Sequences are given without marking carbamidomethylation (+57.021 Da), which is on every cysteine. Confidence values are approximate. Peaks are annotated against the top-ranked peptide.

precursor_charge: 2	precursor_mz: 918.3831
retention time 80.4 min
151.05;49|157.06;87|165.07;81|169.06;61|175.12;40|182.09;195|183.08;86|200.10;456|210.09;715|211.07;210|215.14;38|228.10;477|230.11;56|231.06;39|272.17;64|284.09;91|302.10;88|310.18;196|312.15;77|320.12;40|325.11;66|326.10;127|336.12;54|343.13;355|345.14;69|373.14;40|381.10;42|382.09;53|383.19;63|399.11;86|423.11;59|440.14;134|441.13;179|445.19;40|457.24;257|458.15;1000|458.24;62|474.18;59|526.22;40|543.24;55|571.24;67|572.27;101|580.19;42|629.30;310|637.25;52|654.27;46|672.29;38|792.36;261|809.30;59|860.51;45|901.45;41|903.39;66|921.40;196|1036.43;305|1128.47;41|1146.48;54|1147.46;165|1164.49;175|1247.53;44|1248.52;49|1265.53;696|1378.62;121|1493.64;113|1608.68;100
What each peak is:
310.18	y2 +YK
457.24	y3 +F
572.27	y4 +D
629.30	y5 +G
792.36	y6 +Y
921.40	y7 +E
1036.43	y8 +D
1164.49	y9 +Q
1265.53	y10 +T
1378.62	y11 +I
1493.64	y12 +D
1608.68	y13 +D
157.06	b1 +(+42.01)-N
228.10	b2 +A
343.13	b3 +D
458.15	b4 +D
571.24	b5 +I
672.29	b6 +T
903.39	y7-H2O
1146.48	y9-H2O
1147.46	y9-NH3
1247.53	y10-H2O
210.09	b2-H2O
211.07	b2-NH3
325.11	b3-H2O
326.10	b3-NH3
440.14	b4-H2O
441.13	b4-NH3
654.27	b6-H2O
200.10	a2
543.24	a5
215.14	IT internal
230.11	TQ internal
231.06	DD internal
302.10	ADD internal
320.12	GDF internal
336.12	YGD internal
345.14	TQD internal
373.14	QDE internal
445.19	DDIT internal
474.18	TQDE internal
Leading candidate: (+42.01)-NADDITQDEYGDFYK
Assignment confidence: 45%
Precursor neutral mass: 1834.752 Da

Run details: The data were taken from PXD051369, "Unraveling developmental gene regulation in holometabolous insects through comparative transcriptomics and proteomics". Material from Bombyx mori was analysed. The sample: material: whole animal; time: egg, freshly laid (white); stage: egg. The sample was digested using trypsin. The measurements used Orbitrap Exploris 480 as the mass spectrometer and HCD for fragmentation.